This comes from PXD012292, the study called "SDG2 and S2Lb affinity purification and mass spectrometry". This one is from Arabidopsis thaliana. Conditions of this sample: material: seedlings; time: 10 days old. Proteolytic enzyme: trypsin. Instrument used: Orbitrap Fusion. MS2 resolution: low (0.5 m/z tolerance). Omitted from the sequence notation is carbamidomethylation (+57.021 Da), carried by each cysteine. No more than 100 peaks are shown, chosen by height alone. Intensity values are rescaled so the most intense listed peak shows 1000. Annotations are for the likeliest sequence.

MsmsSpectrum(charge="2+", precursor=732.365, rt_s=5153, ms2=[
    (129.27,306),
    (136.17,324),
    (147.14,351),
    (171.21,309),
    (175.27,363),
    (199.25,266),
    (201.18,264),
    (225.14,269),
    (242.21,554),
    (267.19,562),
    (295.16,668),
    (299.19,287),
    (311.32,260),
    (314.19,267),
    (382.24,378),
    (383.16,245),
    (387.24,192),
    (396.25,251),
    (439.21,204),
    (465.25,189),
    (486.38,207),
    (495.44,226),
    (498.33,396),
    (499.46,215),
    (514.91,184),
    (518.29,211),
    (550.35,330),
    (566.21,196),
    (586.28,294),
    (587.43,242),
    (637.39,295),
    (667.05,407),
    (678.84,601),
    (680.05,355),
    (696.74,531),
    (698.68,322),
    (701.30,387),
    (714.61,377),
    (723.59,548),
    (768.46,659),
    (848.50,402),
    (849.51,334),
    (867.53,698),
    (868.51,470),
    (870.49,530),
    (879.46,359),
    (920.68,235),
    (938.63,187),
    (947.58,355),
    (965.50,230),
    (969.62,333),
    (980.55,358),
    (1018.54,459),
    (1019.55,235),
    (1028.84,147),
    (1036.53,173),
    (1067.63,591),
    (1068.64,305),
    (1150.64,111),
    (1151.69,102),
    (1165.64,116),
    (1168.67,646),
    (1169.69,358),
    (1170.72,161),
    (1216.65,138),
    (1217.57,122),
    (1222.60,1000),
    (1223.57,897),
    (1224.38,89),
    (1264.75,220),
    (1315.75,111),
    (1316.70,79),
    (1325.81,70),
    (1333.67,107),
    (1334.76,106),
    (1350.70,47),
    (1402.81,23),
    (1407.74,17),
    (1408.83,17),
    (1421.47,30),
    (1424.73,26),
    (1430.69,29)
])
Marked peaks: y1 = 147.14 | y3 = 439.21 | y4 = 586.28 | y5 = 701.30 | y6 = 848.50 | y7 = 947.58 | y8 = 1018.54 | y9 = 1165.64 | y10 = 1222.60 | y11 = 1350.70 | b2 = 242.21 | b3 = 299.19 | y7-H2O++ = 465.25 | y11-NH3 = 1333.67 | b2-NH3 = 225.14 | prec-H2O++ = 723.59 | imm Y = 136.17 | y8 iso1 = 1019.55 | y10 iso1 = 1223.57 | y11-NH3 iso1 = 1334.76
Suggested sequence: IQGFAVFDFYEK
Assignment confidence: high, 99%
Mods: none
Elemental formula: C72H98N14O19
Theoretical neutral mass: 1462.7133 Da
Share of listed intensity explained: 29%
Cleavages seen: 10 of 11
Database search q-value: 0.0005
Residues whose order the peaks leave open: Y10-E11